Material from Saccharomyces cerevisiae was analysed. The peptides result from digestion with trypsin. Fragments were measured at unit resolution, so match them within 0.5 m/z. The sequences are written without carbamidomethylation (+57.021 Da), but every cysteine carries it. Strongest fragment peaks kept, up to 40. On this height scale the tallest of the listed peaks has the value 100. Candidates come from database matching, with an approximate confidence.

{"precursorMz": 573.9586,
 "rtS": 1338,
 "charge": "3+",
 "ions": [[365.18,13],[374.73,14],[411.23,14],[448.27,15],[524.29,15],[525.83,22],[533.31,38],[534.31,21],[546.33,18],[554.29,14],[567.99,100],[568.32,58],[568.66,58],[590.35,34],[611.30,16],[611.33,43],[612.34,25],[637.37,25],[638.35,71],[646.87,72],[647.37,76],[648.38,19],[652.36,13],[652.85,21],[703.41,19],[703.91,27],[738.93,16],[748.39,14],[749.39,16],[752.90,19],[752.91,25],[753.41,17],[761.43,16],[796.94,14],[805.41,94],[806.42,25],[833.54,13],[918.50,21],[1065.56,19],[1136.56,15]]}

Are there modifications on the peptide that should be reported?
No modifications to list.

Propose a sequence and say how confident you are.
QDAINLFLGHYSWR
Reliability: 99%

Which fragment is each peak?
448.27 is y3 +SWR; 611.33 is y4 +Y; 748.39 is y5 +H; 374.73 is y5++; 805.41 is y6 +G; 918.50 is y7 +L; 1065.56 is y8 +F; 533.31 is y8++; 646.87 is y10++ +NL; 703.41 is y11++ +I; 738.93 is y12++ +A; 411.23 is b4-NH3; 546.33 is b10-H2O++; 524.29 is b5-H2O or y8-H2O++; 567.99 is precursor-H2O+++; 806.42 is y6 isotope

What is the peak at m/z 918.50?
m/z 918.50, ion y7, the last 7 residues (LGHYSWR), charge 1+.

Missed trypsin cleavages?
Count: 0.

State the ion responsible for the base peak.
The peak at m/z 567.99 is the ion precursor-H2O+++, which here means the whole peptide after loss of water.